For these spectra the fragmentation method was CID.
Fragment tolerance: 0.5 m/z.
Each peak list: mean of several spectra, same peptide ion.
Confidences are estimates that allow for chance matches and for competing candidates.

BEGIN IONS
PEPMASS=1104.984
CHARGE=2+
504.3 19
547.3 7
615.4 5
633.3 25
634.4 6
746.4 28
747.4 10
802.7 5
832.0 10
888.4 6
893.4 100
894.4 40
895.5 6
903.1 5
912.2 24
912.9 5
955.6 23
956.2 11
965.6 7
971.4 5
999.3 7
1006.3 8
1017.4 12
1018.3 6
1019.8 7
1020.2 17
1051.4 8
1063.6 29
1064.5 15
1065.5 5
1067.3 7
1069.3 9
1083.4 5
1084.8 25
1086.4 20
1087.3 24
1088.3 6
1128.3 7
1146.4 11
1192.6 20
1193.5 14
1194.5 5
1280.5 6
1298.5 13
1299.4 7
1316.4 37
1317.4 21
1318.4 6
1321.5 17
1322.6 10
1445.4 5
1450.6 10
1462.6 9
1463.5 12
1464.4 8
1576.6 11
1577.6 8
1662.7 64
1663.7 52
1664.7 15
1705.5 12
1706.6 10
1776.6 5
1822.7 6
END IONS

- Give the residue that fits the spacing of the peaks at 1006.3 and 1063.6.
  A residue mass of 57.0, that of glycine (G), matches the observed gap of 57.3.

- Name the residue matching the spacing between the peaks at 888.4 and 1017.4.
  The distance between the peaks is 129.0, which fits the residue mass of glutamate (E), 129.0.

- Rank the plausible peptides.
  AVESC[Carbamidomethyl]PDEEEGIFLEAEER, very high

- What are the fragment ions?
  504.3: y4, 547.3: b5, 615.4: y5-H2O, 633.3: y5, 634.4: y5 M+1, 746.4: y6, 747.4: y6 M+1, 832.0: y14 2+, 888.4: b8, 893.4: y7, 894.4: y7 M+1, 903.1: y15-H2O 2+, 912.2: y15 2+, 955.6: y16 2+, 999.3: b9-H2O, 1006.3: y8, 1017.4: b9, 1018.3: b9 M+1, 1020.2: y17 2+, 1063.6: y9, 1064.5: y9 M+1, 1128.3: b10-H2O, 1146.4: b10, 1192.6: y10, 1193.5: y10 M+1, 1298.5: b12-H2O, 1299.4: b12-H2O M+1, 1316.4: b12, 1317.4: b12 M+1, 1321.5: y11, 1322.6: y11 M+1, 1445.4: b13-H2O, 1450.6: y12, 1463.5: b13, 1464.4: b13 M+1, 1576.6: b14, 1577.6: b14 M+1, 1662.7: y14, 1663.7: y14 M+1, 1705.5: b15, 1706.6: b15 M+1, 1776.6: b16, 1822.7: y15

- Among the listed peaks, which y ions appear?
  y4, y5, y6, y7, y8, y9, y10, y11, y12, y14, y15, y16 and y17.